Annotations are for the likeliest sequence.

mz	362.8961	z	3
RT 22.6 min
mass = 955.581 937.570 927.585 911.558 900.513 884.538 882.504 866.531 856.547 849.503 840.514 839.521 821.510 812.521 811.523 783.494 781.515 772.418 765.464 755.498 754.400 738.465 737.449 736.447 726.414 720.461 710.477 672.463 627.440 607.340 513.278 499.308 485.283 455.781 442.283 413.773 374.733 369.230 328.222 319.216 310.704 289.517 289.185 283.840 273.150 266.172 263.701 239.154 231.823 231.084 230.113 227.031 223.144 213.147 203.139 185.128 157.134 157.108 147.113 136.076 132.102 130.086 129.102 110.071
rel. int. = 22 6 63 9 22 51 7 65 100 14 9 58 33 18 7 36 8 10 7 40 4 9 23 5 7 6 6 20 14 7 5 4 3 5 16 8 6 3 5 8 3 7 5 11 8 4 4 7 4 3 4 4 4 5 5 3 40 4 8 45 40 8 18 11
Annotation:
y1: 132.10
y2: 203.14
b2 2+: 157.11
b5 2+: 328.22
b6: 783.49
b7: 884.54
b8: 955.58
y2-H2O: 185.13
b5-H2O 2+: 319.22
b7-H2O: 866.53
b8-H2O: 937.57
a6: 755.50
a7: 856.55
a8: 927.59
Assignment: RRKITQTAL (0.75) / RKQTRLTAI (0.20)

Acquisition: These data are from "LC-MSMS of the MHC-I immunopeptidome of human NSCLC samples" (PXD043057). Organism(s): Homo sapiens. No enzymatic digestion preceded the measurement of these peptides. What were the spectra measured on? orbitrap.